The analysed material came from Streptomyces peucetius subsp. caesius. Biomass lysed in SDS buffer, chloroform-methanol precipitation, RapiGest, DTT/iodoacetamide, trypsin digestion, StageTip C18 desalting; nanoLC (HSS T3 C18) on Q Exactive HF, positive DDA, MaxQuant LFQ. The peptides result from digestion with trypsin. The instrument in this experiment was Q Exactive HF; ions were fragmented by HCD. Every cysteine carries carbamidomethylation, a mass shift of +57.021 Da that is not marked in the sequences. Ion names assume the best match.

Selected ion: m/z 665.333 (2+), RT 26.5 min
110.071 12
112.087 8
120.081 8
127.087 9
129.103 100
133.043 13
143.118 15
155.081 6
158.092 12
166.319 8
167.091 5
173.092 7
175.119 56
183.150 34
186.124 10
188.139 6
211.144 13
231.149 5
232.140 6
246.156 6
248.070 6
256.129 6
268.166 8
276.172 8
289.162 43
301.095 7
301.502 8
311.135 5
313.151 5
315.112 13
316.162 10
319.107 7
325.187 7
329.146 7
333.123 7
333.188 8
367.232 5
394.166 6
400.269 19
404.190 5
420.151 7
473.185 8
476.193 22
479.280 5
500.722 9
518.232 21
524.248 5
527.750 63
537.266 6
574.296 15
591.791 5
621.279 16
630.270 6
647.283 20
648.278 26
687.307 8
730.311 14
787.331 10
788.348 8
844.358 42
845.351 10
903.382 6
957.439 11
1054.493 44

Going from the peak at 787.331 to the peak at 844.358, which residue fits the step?
The interval measures 57.027 and matches glycine (G), residue mass 57.021.

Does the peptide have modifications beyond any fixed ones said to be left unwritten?
Yes, as follows: deamidation on N11.

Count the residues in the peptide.
Peptide length = 14 residues.

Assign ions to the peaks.
112.09 -> R-NH3 immonium, 120.08 -> F immonium, 158.09 -> y1-NH3, 175.12 -> y1, 232.14 -> y2, 268.17 -> int PLG, 276.17 -> b2, 289.16 -> y3, 325.19 -> int PLGG, 394.17 -> y9²⁺, 404.19 -> y4, 518.23 -> y6, 527.75 -> y12²⁺, 537.27 -> int PLGGPD, 591.79 -> y13²⁺, 730.31 -> y8, 787.33 -> y9, 844.36 -> y10, 957.44 -> y11, 1054.49 -> y12

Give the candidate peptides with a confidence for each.
FKPLGGPDGGN[Deamidated]GGR [secure]

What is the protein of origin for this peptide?
GTPase Obg (obgE, A0ABY6I544), residues 29 to 42.

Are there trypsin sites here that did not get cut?
No, none.

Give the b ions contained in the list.
b2.